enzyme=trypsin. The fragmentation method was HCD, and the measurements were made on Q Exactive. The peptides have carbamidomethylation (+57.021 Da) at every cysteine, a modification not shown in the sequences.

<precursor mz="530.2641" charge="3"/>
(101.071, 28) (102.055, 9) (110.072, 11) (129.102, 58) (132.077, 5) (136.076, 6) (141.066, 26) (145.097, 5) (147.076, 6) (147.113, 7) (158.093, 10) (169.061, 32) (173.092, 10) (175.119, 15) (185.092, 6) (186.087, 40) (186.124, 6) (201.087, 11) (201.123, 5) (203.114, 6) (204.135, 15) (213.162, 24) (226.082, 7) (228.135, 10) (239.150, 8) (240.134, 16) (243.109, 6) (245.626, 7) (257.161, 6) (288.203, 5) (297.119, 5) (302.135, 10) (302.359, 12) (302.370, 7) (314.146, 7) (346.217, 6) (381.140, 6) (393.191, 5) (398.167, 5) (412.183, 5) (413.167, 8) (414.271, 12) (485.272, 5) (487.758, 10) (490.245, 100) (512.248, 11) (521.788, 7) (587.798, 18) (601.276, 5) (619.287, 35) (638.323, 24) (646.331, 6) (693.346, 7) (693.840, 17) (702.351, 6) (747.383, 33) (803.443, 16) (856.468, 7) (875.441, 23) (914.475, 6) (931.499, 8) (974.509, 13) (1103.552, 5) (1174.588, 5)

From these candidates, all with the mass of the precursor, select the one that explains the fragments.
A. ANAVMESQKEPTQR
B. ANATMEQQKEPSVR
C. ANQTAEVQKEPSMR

It is C, ANQTAEVQKEPSMR. Series b and y, matched ions: 3 for A, 3 for B and 16 for C.

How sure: 0.99
Matched peaks: 101.071 = imm Q, 102.055 = imm E, 145.097 = TA-CO internal, 158.093 = a2, 169.061 = b2-NH3, 173.092 = TA internal, 175.119 = y1, 185.092 = PS internal, 186.087 = b2, 201.087 = AE internal, 228.135 = VQ internal, 243.109 = NQ internal, 245.626 = y4²⁺, 257.161 = QK internal, 297.119 = b3-NH3, 302.135 = TAE internal, 314.146 = b3, 393.191 = y3, 398.167 = b4-NH3, 485.272 = EVQK internal, 487.758 = y8²⁺, 490.245 = y4, 587.798 = y10²⁺, 601.276 = y5-H2O, 619.287 = y5, 638.323 = y11²⁺, 693.346 = y12-H2O²⁺, 693.840 = y12-NH3²⁺, 702.351 = y12²⁺, 747.383 = y6, 875.441 = y7, 974.509 = y8, 1103.552 = y9, 1174.588 = y10